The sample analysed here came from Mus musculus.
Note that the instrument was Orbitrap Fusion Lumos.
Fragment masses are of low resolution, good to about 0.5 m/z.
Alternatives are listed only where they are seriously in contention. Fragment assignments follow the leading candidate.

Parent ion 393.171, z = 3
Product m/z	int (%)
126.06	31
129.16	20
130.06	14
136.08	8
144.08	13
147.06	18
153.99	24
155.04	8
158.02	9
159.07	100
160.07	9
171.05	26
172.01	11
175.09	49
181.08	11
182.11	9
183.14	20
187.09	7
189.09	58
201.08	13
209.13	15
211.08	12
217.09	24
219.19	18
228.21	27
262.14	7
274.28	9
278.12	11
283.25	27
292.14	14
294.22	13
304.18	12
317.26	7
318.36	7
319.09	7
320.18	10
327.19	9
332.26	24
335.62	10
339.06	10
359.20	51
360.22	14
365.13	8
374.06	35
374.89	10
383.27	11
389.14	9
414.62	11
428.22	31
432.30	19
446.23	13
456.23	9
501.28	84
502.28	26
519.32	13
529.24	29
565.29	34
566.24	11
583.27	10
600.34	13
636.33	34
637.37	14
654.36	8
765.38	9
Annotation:
m/z 175.09: y1
m/z 262.14: y2
m/z 292.14: y5²⁺
m/z 359.20: y3
m/z 360.22: y3 M+1
m/z 446.23: y4
m/z 583.27: y5
m/z 654.36: y6
Sequences that fit:
  S(ph)EVQAHSPSR | 85%
  SEVQAHS(ph)PSR | 10%
Too few site-determining ions to place the modification firmly.
Modified residues: phosphorylation on S1; Calculated monoisotopic mass: 1176.4925 Da; Intensity explained: 13%; Taxon: Mus musculus; Precursor neutral mass: 1176.491 Da; Order not shown by the fragments: S1-Q4